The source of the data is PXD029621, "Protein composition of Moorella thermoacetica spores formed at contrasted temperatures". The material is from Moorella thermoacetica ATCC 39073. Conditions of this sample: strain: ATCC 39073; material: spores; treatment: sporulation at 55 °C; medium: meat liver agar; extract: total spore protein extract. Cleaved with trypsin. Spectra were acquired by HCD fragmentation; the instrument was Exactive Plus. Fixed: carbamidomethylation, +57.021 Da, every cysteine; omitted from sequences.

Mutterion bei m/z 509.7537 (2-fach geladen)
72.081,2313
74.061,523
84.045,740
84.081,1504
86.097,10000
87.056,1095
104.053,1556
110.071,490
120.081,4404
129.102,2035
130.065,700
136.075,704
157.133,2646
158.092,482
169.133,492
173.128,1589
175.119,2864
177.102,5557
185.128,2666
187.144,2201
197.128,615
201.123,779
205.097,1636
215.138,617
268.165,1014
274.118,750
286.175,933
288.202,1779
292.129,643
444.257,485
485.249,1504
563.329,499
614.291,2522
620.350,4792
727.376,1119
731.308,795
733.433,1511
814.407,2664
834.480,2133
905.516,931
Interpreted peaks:
| m/z | ion |
|---|---|
| 175.119 | y_1 |
| 485.249 | y_3 |
| 614.291 | y_4 |
| 727.376 | y_5 |
| 814.407 | y_6 |
| 205.097 | b_2 |
| 292.129 | b_3 |
| 158.092 | y_1-NH3 |
| 274.118 | b_3-H2O |
| 177.102 | a_2 |
| 173.128 | int. SL-CO |
| 201.123 | int. SL |
| 84.045 | immonium E-H2O |
| 86.097 | immonium L/I |
| 120.081 | immonium F |
| 136.075 | immonium Y |
Potential peptides:
#1 GFSLEFYR | 99%
Modified residues: none
Molecular formula: C49H67N11O13
Error: +0.8 ppm
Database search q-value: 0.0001
Observed mass: 1017.493 Da